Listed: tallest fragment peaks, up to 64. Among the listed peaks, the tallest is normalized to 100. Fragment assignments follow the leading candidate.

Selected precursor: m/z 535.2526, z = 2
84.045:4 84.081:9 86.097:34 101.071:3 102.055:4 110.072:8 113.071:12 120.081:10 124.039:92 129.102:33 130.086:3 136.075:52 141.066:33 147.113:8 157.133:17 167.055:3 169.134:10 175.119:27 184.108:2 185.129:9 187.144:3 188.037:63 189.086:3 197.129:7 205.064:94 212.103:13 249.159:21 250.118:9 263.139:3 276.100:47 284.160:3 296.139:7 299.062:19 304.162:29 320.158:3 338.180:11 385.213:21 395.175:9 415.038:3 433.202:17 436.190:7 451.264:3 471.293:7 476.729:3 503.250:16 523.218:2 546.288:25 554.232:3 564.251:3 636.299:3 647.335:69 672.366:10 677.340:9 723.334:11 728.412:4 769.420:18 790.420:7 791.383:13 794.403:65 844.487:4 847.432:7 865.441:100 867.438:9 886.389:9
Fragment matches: 175.119 y_1, 304.162 y_2, 433.202 y_3, 546.288 y_4, 647.335 y_5, 794.403 y_6, 865.441 y_7, 205.064 b_2, 276.100 b_3, 847.432 y_7-H2O, 141.066 b_2-CH4SO, 212.103 b_3-CH4SO, 503.250 precursor-CH4SO^2+, 320.158 int AFT, 84.045 E-H2O immonium, 86.097 L/I immonium, 102.055 E immonium, 120.081 F immonium
Candidates: {"GM(+15.99)AFTIEER": "almost certain, 99%"}
Formula: C45H72N12O16S; Calculated mass: 1068.4910 Da; Mass error: -0.3 ppm; Intensity explained: 51%; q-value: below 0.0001; Precursor neutral mass: 1068.491 Da; Residues whose order the peaks leave open: G1-M2

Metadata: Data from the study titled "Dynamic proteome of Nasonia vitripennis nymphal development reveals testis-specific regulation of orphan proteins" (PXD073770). Organism: Nasonia vitripennis. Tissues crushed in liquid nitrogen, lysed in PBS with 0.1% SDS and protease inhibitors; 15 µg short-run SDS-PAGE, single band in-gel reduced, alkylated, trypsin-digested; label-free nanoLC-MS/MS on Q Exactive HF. Digestion enzyme: trypsin. These spectra were measured on Q Exactive HF.